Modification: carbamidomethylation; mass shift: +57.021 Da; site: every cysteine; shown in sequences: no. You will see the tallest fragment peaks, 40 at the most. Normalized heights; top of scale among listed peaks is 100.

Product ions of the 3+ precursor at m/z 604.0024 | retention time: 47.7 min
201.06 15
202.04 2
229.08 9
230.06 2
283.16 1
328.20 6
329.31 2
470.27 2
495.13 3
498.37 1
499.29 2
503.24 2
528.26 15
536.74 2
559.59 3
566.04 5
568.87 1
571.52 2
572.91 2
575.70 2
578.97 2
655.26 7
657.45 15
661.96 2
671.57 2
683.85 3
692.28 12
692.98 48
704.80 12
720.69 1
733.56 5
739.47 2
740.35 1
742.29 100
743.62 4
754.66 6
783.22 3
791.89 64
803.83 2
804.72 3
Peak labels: y12 2+ = 692.28, y13 2+ +V = 742.29, y13 3+ = 495.13, y14 2+ +V = 791.89, y14 3+ = 528.26, b2 +DL = 229.08, b3 +V = 328.20, b14 2+ = 803.83, a2 = 201.06
Likeliest peptide: DLVVALQRTSTRHEKG
Reliability: highly likely
Lower-ranked matches: none found
Modified residues: none; Matched intensity: 61%; Protein match: Plasma membrane ATPase 1 (pma1, P09627); Residues: 902-917

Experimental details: Taxon: Schizosaccharomyces pombe OY26. Experimental condition: strain: oy26; material: whole cell lysate; extract: in-gel digest with AspN. Peptides were generated by digestion with Asp-N. Spectra were recorded on LTQ Orbitrap Elite using CID fragmentation. Fragments were measured at unit resolution, so match them within 0.5 m/z.